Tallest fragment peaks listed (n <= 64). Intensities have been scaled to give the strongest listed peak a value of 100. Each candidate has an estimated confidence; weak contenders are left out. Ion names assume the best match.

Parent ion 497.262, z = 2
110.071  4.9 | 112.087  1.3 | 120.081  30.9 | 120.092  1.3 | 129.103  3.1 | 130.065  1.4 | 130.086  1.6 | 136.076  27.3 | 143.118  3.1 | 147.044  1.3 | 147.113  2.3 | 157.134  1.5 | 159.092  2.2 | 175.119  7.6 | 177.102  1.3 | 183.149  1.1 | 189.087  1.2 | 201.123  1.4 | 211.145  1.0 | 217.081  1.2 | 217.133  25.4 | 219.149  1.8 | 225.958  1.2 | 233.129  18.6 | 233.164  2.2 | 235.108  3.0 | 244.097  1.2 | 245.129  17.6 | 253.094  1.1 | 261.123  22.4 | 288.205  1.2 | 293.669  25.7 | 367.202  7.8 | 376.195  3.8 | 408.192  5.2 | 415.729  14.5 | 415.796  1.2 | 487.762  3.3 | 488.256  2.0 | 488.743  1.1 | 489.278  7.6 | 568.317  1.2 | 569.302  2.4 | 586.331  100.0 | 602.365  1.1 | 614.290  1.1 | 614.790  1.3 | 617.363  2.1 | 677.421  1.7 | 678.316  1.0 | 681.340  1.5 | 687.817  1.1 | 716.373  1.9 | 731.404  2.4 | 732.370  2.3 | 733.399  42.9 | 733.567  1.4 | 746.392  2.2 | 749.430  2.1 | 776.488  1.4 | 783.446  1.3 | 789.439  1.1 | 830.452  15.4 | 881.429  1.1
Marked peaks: 175.119 [y1 +R]; 376.195 [y3 +SN]; 489.278 [y4 +L]; 586.331 [y5 +P]; 293.669 [y5^2]; 733.399 [y6 +F]; 367.202 [y6^2]; 830.452 [y7 +P]; 415.729 [y7^2]; 261.123 [b2 +YP]; 408.192 [b3 +F]; 568.317 [y5-18]; 569.302 [y5-17]; 716.373 [y6-17]; 233.129 [a2]; 488.256 [precursor-18^2]; 488.743 [precursor-17^2]; 183.149 [internal PL-28]; 201.123 [internal LS]; 211.145 [internal PL]; 217.133 [internal PF-28]; 245.129 [internal PF]; 112.087 [immonium R-17]; 120.081 [immonium F]; 136.076 [immonium Y]
Best match: YPFPLSNR [near certain]
Theoretical neutral mass: 992.5080 Da
Share of listed intensity explained: 85%
Cleavages seen: 6 of 7
Observed mass: 992.509 Da

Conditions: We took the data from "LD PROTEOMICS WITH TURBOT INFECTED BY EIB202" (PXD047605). The origin of the sample is Scophthalmus maximus. Experimental condition: material: liver lipid droplets; time: 48 hours post-injection; treatment: PBS injection (control). Digested with trypsin. Fragmentation was carried out by HCD, with Q Exactive HF as the instrument.